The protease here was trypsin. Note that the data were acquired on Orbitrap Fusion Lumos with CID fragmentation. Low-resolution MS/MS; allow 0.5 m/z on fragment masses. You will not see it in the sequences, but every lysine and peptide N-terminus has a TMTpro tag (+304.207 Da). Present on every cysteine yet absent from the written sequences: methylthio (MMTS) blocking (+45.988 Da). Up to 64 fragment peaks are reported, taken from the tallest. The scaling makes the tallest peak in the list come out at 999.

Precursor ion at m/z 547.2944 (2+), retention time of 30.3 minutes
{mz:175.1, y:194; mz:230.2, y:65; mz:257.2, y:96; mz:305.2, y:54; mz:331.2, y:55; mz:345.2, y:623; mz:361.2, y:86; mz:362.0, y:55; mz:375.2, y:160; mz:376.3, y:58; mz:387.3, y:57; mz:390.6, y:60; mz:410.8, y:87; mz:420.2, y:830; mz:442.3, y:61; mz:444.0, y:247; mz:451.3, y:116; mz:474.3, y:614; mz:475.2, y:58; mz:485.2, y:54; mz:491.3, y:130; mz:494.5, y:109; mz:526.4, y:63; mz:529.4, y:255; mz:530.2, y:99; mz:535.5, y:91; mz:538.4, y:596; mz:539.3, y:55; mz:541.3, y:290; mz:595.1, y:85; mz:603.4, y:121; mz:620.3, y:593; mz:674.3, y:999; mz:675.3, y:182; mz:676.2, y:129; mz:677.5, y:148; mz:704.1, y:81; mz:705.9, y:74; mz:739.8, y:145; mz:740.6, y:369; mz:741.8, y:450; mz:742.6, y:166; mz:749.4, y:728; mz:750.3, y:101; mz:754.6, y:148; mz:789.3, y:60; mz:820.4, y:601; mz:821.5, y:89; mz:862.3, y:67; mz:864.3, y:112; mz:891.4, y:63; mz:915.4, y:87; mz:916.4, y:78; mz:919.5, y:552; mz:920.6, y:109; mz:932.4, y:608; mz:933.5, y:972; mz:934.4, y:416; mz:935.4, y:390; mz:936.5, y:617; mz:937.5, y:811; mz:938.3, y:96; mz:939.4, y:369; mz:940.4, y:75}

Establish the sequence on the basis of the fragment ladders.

Neutral mass 1092.574 Da (precursor m/z 547.2944, 2+).

y fragments, read from the C-terminus, starting with one water and one proton (19.018):
y1 175.1: +156.1 = R
y3 345.2: +170.1 = perhaps A + V, or G + L/I (order unknown)
y4 474.3: +129.1 = E
y5 603.4: +129.1 = E
y6 674.3: +70.9 = A
Subtracting the last y ion from MH+: 419.3 = D with the terminal +304.21

b series read N-terminus first; origin at a proton (1.007):
b1 420.2: +419.2 = D with the terminal +304.21
b2 491.3: +71.1 = A
b3 620.3: +129.0 = E
b4 749.4: +129.1 = E
b5 820.4: +71.0 = A
b6 919.5: +99.1 = V
What remains between the final b ion and the whole peptide (MH+, less water)? 156.1 = R

Answer: the peptide is DAEEAVR, with calculated mass 1092.574 Da.

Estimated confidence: almost certain, 99%
Annotated peaks:
175.1 y1
257.2 y2-NH3
345.2 y3
420.2 b1
474.3 y4
475.2 y4+i
491.3 b2
538.4 precursor-H2O^2
603.4 y5
620.3 b3
674.3 y6
675.3 y6+i
749.4 b4
750.3 b4+i
820.4 b5
821.5 b5+i
891.4 a6
919.5 b6
920.6 b6+i